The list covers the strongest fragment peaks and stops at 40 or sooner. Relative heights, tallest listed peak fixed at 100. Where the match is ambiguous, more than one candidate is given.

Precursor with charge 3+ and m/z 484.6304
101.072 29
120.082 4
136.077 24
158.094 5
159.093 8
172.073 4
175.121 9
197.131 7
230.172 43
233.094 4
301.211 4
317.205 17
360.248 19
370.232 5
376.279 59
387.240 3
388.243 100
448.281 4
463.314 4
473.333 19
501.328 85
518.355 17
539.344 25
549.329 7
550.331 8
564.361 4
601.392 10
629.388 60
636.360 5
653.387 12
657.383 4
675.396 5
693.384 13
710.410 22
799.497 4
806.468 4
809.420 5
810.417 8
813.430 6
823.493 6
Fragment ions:
376.279,y1
539.344,y2
653.387,y3
710.410,y4
823.493,y5
317.205,b1
388.243,b2
501.328,b3
629.388,b4
799.497,b6
636.360,y3-NH3
693.384,y4-NH3
806.468,y5-NH3
370.232,b2-H2O
360.248,a2
473.333,a3
601.392,a4
172.073,int GN
101.072,imm. Q
136.077,imm. Y
230.172,whole tag
Proposed sequence: [+229.1629]-SAIQLGNYK[+229.1629]
Confidence: firm
Other possibilities: none close
Modified residues: a TMT 6/10/11-plex tag on the N-terminus and a TMT 6/10/11-plex tag on K9 | Molecular formula: C60[13C]8H112N14[15N]2O18 | Calculated mass: 1450.8550 Da | Precursor error: +9.9 ppm | Matched intensity: 83% | Cleavages seen: 8 of 8 | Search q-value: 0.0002 | Source protein: Decorin (Dcn, P28654) | Location: 346-354 | Stretches of unproven order: none

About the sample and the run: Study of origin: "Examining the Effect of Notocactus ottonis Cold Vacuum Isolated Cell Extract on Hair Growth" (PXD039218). Recorded for this sample: organism: Mus musculus; material: skin; treatment: vehicle (propylene glycol, ethanol, water); time: 1 week; fraction: 4. Protein digestion was performed with trypsin. Measured on Q Exactive (HCD).